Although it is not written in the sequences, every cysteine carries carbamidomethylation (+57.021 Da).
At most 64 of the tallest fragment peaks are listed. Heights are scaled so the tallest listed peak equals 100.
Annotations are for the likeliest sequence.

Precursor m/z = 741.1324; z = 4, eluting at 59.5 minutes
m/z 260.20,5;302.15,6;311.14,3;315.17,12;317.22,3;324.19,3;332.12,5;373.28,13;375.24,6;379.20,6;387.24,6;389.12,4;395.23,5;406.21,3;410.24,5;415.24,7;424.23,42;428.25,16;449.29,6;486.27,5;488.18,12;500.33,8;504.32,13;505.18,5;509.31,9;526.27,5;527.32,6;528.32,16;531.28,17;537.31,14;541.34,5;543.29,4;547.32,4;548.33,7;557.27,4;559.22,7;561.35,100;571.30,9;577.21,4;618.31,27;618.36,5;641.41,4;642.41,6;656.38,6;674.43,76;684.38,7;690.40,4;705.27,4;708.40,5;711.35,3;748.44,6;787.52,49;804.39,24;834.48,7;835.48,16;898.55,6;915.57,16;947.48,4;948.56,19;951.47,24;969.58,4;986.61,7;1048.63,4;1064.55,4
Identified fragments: 260.20 = y2 +IK; 373.28 = y3 +L; 504.32 = y4 +M; 561.35 = y5 +G; 674.43 = y6 +L; 787.52 = y7 +L; 915.57 = y8 +Q; 986.61 = y9 +A; 708.40 = b6; 898.55 = y8-NH3; 969.58 = y9-NH3; 690.40 = b6-H2O; 302.15 = LGM internal; 415.24 = LLGM internal
Candidates:
1. LITDKHPWGYMQSSSDEAQLLGMLIK, 90%
Chemical formula: C132H209N33O40S2
Monoisotopic mass: 2960.4776 Da
Bonds covered: 9 of 25
Source protein: tricin synthase (LOC123410479, F2D5L5)
Position in protein: 51-76
Protein's organism: Hordeum vulgare

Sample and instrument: The origin of the sample is Hordeum vulgare. Experimental condition: strain: Morex. The peptides result from digestion with trypsin. Which instrument? maXis.